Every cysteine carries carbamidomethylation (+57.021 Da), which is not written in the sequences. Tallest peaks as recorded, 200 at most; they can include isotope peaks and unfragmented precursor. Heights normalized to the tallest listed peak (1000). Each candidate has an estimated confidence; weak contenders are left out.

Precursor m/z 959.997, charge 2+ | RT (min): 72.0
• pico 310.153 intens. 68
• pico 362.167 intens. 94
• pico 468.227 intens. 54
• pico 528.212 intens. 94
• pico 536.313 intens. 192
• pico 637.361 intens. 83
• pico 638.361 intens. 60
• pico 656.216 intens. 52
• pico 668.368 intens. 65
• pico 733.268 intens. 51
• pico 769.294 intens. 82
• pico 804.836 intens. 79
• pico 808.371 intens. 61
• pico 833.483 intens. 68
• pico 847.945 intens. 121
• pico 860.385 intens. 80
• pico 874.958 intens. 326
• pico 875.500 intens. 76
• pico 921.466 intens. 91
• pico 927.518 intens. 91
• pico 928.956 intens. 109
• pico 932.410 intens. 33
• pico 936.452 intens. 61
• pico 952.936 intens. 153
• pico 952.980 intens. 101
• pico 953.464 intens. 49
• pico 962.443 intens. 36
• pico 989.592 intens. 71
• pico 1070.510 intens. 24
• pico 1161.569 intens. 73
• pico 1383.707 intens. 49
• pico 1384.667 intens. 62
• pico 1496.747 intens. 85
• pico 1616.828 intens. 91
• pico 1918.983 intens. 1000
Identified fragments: 310.15 [b3], 468.23 [y3-NH3], 536.31 [b5], 637.36 [b6], 638.36 [b6 iso1], 808.37 [y6-NH3], 833.48 [b8-H2O], 936.45 [y7-NH3], 953.46 [y7], 1496.75 [y12], 1918.98 [parent]
Best hit: TAHIITTLDQPGWFYR - 90%
Modified residues: none; Molecular formula: C90H131N23O24; Calculated monoisotopic mass: 1917.9737 Da; Backbone bonds with an ion: 5 of 15; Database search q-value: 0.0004; Protein: Putative NADPH-quinone reductase (Modulator of drug activity B) (SAMN05444388_1021, A0A1M5IAZ4); Protein positions: 122-137; Neutral mass: 1917.979 Da

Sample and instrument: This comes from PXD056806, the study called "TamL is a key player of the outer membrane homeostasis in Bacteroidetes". The sample originates from Flavobacterium johnsoniae. Sample details: medium: CYE medium. Digestion was done with trypsin. Source instrument: timsTOF Pro.